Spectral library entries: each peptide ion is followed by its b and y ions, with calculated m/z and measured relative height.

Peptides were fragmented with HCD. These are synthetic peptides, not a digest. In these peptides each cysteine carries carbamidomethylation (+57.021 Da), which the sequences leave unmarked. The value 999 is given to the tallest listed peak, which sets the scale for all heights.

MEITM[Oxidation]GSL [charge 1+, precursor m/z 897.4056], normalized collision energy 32
219.1339 ... 60 <y2>
261.0904 ... 999 <b2>
276.1554 ... 80 <y3>
374.1744 ... 310 <b3>
423.1908 ... 380 <y4>
475.2221 ... 330 <b4>
524.2385 ... 500 <y5>
622.2575 ... 80 <b5>
637.3225 ... 100 <y6>
679.2789 ... 60 <b6>
766.3110 ... 80 <b7>

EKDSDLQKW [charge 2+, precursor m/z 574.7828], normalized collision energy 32
205.0972 ... 486 <y1>
258.1448 ... 79 <b2>
333.1921 ... 999 <y2>
373.1718 ... 171 <b3>
461.2507 ... 118 <y3>
472.7378 ... 105 <b8++>
510.2614 ... 237 <y8++>
574.3348 ... 381 <y4>
688.3148 ... 158 <b6>
689.3617 ... 118 <y5>
776.3937 ... 250 <y6>
816.3734 ... 210 <b7>
891.4207 ... 592 <y7>
944.4683 ... 210 <b8>

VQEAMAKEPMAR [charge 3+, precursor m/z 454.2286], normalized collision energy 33
175.1190 ... 160 <y1>
228.1343 ... 180 <b2>
237.6283 ... 90 <y4++>
246.1561 ... 70 <y2>
357.1768 ... 30 <b3>
366.1971 ... 80 <y6++>
377.1966 ... 70 <y3>
401.7156 ... 100 <y7++>
428.2140 ... 20 <b4>
467.2359 ... 120 <y8++>
474.2493 ... 999 <y4>
502.7544 ... 140 <y9++>
558.2648 ... 150 <b10++>
567.2758 ... 190 <y10++>
603.2919 ... 420 <y5>
631.3050 ... 80 <y11++>
731.3868 ... 310 <y6>
802.4240 ... 310 <y7>
933.4645 ... 100 <y8>
1004.5016 ... 80 <y9>

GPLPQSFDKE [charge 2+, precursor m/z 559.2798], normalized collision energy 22
148.0604 ... 50 <y1>
155.0815 ... 410 <b2>
268.1656 ... 589 <b3>
276.1554 ... 70 <y2>
365.2183 ... 20 <b4>
391.1823 ... 30 <y3>
425.7007 ... 400 <y7++>
482.2427 ... 160 <y8++>
485.7533 ... 30 <b9++>
493.2769 ... 50 <b5>
530.7691 ... 40 <y9++>
538.2507 ... 20 <y4>
580.3090 ... 20 <b6>
625.2828 ... 60 <y5>
727.3774 ... 20 <b7>
753.3414 ... 20 <y6>
842.4043 ... 50 <b8>
850.3941 ... 999 <y7>
963.4782 ... 80 <y8>
970.4993 ... 30 <b9>

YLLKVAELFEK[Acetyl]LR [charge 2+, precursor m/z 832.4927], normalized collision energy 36
175.1190 ... 110 <y1>
277.1547 ... 559 <b2>
288.2030 ... 20 <y2>
390.2387 ... 50 <b3>
458.3085 ... 110 <y3>
518.3337 ... 20 <b4>
587.3511 ... 60 <y4>
617.4021 ... 120 <b5>
637.8770 ... 50 <y10++>
734.4196 ... 170 <y5>
817.4818 ... 20 <b7>
847.5036 ... 290 <y6>
976.5462 ... 290 <y7>
1047.5834 ... 999 <y8>
1146.6517 ... 889 <y9>
1274.7467 ... 310 <y10>
1387.8308 ... 160 <y11>

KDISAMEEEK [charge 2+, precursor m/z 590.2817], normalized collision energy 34
147.1128 ... 468 <y1>
244.1292 ... 421 <b2>
258.1448 ... 453 <b5++>
276.1554 ... 359 <y2>
357.2133 ... 203 <b3>
388.1864 ... 31 <b7++>
405.1980 ... 296 <y3>
444.2453 ... 16 <b4>
515.2824 ... 94 <b5>
534.2406 ... 312 <y4>
646.3229 ... 94 <b6>
665.2811 ... 359 <y5>
736.3182 ... 343 <y6>
775.3655 ... 140 <b7>
823.3502 ... 999 <y7>
904.4081 ... 140 <b8>
936.4343 ... 671 <y8>
1033.4507 ... 140 <b9>
1051.4612 ... 827 <y9>

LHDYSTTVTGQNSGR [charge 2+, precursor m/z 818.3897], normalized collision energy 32
175.1190 ... 40 <y1>
232.1404 ... 20 <y2>
251.1503 ... 959 <b2>
319.1725 ... 30 <y3>
366.1772 ... 539 <b3>
433.2154 ... 40 <y4>
529.2405 ... 110 <b4>
561.2739 ... 20 <y5>
616.2725 ... 50 <b5>
618.2954 ... 160 <y6>
717.3203 ... 40 <b6>
719.3431 ... 320 <y7>
761.8477 ... 370 <y14++>
818.4115 ... 679 <y8>
917.4363 ... 30 <b8>
919.4592 ... 250 <y9>
1020.5068 ... 290 <y10>
1107.5389 ... 519 <y11>
1270.6022 ... 500 <y12>
1385.6292 ... 999 <y13>

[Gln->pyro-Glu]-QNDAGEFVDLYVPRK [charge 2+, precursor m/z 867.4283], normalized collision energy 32
147.1128 ... 20 <y1>
226.0822 ... 110 <b2>
303.2139 ... 40 <y2>
341.1092 ... 819 <b3>
400.2667 ... 999 <y3>
412.1463 ... 899 <b4>
445.7584 ... 20 <y7++>
469.1678 ... 629 <b5>
495.2926 ... 10 <y8++>
499.3351 ... 470 <y4>
568.8268 ... 50 <y9++>
598.2103 ... 729 <b6>
633.3481 ... 20 <y10++>
661.8588 ... 40 <y11++>
662.3984 ... 450 <y5>
697.3774 ... 40 <y12++>
745.2787 ... 240 <b7>
754.8908 ... 10 <y13++>
775.4825 ... 509 <y6>
844.3472 ... 100 <b8>
890.5094 ... 819 <y7>
959.3741 ... 40 <b9>
989.5778 ... 470 <y8>
1072.4581 ... 20 <b10>
1136.6462 ... 559 <y9>
1265.6888 ... 110 <y10>
1322.7103 ... 230 <y11>
1393.7474 ... 20 <y12>

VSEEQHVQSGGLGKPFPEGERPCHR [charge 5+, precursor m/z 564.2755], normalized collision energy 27
175.1190 ... 62 <y1>
187.1077 ... 250 <b2>
456.2169 ... 125 <y7++>
461.2192 ... 125 <y11+++>
522.9247 ... 31 <y13+++>
569.2613 ... 250 <y4>
569.7598 ... 125 <b11++>
579.6265 ... 31 <y15+++>
598.6337 ... 62 <y16+++>
626.3018 ... 156 <b12++>
627.6443 ... 156 <y17+++>
654.8126 ... 219 <b13++>
670.3305 ... 156 <y18+++>
691.3251 ... 999 <y11++>
703.3533 ... 94 <y19+++>
710.3104 ... 62 <b6>
749.0396 ... 156 <y20+++>
755.3726 ... 62 <y12++>
783.8834 ... 94 <y13++>
834.7400 ... 62 <y22+++>

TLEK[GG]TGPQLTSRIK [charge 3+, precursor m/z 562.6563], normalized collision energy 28
147.1128 ... 20 <y1>
215.1390 ... 210 <b2>
302.6925 ... 20 <y5++>
344.1816 ... 30 <b3>
359.2345 ... 20 <y6++>
471.7902 ... 60 <y8++>
500.3009 ... 80 <y9++>
503.3300 ... 50 <y4>
550.8248 ... 150 <y10++>
586.3195 ... 20 <b4>
604.3777 ... 200 <y5>
671.8937 ... 230 <y11++>
687.3672 ... 20 <b5>
717.4617 ... 120 <y6>
736.4150 ... 999 <y12++>
744.3887 ... 20 <b6>
792.9570 ... 80 <y13++>
845.5203 ... 20 <y7>
942.5731 ... 20 <y8>
969.5000 ... 30 <b8>
999.5945 ... 30 <y9>
1100.6422 ... 40 <y10>